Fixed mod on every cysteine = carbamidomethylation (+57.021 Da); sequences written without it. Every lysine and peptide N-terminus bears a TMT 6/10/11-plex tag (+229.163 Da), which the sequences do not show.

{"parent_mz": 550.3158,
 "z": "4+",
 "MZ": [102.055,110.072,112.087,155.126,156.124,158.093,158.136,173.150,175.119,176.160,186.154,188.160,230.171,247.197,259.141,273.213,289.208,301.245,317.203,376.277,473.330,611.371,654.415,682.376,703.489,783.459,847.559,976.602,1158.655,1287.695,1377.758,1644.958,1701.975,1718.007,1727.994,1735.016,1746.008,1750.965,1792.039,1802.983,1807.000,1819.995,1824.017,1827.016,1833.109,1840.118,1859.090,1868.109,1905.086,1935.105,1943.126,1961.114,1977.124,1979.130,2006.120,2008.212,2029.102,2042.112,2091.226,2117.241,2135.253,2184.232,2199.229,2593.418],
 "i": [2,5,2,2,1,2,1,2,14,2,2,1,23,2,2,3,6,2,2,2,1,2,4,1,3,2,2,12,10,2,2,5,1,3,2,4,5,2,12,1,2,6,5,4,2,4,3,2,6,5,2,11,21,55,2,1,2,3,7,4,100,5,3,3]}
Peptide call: SM[Oxidation]KGAGTDEKTLTR
ID confidence: high, 90%
Competing matches: none
PTMs: oxidation on M2; Elemental formula: C84[13C]12H167N22[15N]3O30S; Error: -0.2 ppm; Intensity explained: 25%; Bond coverage: 6 of 13; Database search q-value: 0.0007; From protein: Annexin A6 (ANXA6, P08133); Protein's organism: Homo sapiens
Identified fragments: y1 +R = 175.119; y5 = 847.559; y6 +E = 976.602; y11 = 1377.758; y12 +K = 1735.016; b1 +S = 317.203; y1-NH3 = 158.093; y2-NH3 = 259.141; b8-CH4SO = 1158.655; b9-CH4SO = 1287.695; b10-CH4SO = 1644.958; b11-CH4SO = 1746.008; b12-CH4SO = 1859.090; b12-H2O = 1905.086; b13-H2O = 2006.120; a1 = 289.208; E immonium = 102.055; R-NH3 immonium = 112.087; whole tag = 230.171

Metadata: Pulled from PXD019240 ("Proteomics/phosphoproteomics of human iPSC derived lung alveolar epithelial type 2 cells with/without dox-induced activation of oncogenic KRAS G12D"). Sample species: Homo sapiens. Sample conditions: strain: iPSC line with NKX2-1 GFP and SFTPC tdTomato reporters; material: iPSC-derived alveolar epithelial type 2 cells; genotype: doxycycline-inducible KRAS G12D in AAVS1; extract: whole proteome; tmt mix: doxycycline vs vehicle. Proteins were digested with trypsin. Source instrument: Q Exactive HF-X. Fragment m/z values are singly charged equivalents where a charge could be assigned, and as recorded otherwise.